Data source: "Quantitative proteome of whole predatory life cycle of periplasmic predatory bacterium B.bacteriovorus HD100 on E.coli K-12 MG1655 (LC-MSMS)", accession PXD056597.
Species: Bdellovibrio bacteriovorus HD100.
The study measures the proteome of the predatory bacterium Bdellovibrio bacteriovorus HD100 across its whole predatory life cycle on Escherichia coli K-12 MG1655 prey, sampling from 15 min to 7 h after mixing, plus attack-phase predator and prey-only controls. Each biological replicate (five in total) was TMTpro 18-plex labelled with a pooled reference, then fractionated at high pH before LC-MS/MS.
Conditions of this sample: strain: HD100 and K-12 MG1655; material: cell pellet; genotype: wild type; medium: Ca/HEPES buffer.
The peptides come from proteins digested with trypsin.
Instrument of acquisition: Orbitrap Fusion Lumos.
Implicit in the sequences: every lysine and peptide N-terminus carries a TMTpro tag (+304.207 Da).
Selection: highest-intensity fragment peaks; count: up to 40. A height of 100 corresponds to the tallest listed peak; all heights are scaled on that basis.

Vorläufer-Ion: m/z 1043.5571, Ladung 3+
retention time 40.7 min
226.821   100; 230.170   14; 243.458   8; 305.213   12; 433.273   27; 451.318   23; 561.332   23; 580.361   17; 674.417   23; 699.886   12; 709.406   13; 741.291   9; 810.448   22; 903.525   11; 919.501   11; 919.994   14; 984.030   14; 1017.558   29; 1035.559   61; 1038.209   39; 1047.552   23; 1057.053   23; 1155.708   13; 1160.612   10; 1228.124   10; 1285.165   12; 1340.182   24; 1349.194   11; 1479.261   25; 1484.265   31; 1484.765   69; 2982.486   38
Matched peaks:
  1035.56 y6
  1017.56 b6
  433.27 b1
  1340.18 y20-NH3^2+
  674.42 b3
  1047.55 b15^2+
  561.33 b2
  451.32 y1
  810.45 y4
  580.36 y2
  709.41 y3
  305.21 tag ion
  699.89 b9^2+
  919.50 b13^2+
  903.53 b5
  1228.12 y18^2+
Candidate: QQITQNPQRPVNEQQPQTEEK
Confidence: 0.99
Calculated monoisotopic mass: 3127.6507 Da | Backbone bonds with an ion: 12 of 20 | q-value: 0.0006 | From protein: Sec-independent protein translocase protein TatA (tatA, Q6MK41) | Residues: 55-75